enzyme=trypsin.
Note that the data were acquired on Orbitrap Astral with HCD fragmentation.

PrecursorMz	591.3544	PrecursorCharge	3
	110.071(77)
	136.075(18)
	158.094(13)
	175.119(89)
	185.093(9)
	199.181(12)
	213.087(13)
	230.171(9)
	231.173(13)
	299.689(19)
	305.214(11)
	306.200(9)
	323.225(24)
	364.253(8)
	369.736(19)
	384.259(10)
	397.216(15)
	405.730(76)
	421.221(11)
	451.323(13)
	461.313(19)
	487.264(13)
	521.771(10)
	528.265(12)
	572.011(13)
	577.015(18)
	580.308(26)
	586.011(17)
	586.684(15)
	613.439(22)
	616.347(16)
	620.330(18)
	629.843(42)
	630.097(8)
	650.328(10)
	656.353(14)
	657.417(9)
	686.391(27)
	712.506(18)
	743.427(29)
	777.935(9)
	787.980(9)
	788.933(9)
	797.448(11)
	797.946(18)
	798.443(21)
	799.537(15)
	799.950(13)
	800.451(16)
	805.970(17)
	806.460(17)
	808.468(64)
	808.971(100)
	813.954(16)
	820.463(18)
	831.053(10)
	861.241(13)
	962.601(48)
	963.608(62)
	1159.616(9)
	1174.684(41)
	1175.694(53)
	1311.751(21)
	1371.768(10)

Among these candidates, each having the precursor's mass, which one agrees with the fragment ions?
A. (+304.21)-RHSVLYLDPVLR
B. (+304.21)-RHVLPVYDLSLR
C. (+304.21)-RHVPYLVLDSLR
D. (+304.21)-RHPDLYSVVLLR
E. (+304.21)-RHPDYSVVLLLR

The peptide is (+304.21)-RHPDYSVVLLLR (E). b and y ions matched to peaks: 5 for A, 5 for B, 5 for C, 9 for D and 16 for E.

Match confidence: 0.99
Fragment matches: imm. H 110.071, imm. Y 136.075, y1-NH3 158.094, y1 175.119, internal-PD-CO 185.093, internal-PD 213.087, b2++ 299.689, intact tag 305.214, y3-NH3 384.259, b4-NH3++ 397.216, b4++ 405.730, b1 461.313, b5++ 487.264, b6-H2O++ 521.771, b7++ 580.308, y5 613.439, b8++ 629.843, b9++ 686.391, y6 712.506, y7 799.537, y8 962.601, b7 1159.616, y10 1174.684, y10 M+1 1175.694, y11 1311.751, b9 1371.768